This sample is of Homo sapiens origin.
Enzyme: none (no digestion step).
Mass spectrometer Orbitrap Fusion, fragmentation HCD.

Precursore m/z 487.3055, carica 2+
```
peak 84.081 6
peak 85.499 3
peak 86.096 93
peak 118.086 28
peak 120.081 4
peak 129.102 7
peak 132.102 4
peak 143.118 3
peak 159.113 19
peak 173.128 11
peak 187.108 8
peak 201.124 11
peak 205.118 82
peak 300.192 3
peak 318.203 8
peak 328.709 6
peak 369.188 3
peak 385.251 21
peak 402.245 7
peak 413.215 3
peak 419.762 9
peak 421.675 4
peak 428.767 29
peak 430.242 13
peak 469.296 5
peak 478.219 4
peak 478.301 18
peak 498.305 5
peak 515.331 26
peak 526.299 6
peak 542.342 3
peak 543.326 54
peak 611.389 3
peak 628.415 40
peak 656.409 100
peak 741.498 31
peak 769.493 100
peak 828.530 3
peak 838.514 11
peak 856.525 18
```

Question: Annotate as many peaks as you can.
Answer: 86.096 = L/I immonium | 118.086 = y1 | 173.128 = internal-LS-CO | 187.108 = y2-H2O | 201.124 = internal-LS | 205.118 = y2 | 300.192 = y3-H2O | 318.203 = y3 | 328.709 = b6 2+ | 385.251 = b7 2+ | 402.245 = a4 | 413.215 = b4-NH3 | 419.762 = b8-H2O 2+ | 428.767 = b8 2+ | 430.242 = b4 | 478.301 = precursor-H2O 2+ | 515.331 = a5 | 526.299 = b5-NH3 | 543.326 = b5 | 628.415 = a6 | 656.409 = b6 | 741.498 = a7 | 769.493 = b7 | 828.530 = a8 | 838.514 = b8-H2O | 856.525 = b8

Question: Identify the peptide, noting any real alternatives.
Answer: RTTALLLSV (confidence 99%)

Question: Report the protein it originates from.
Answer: Transmembrane protein 98 (TMEM98, Q9Y2Y6), residues 158 to 166.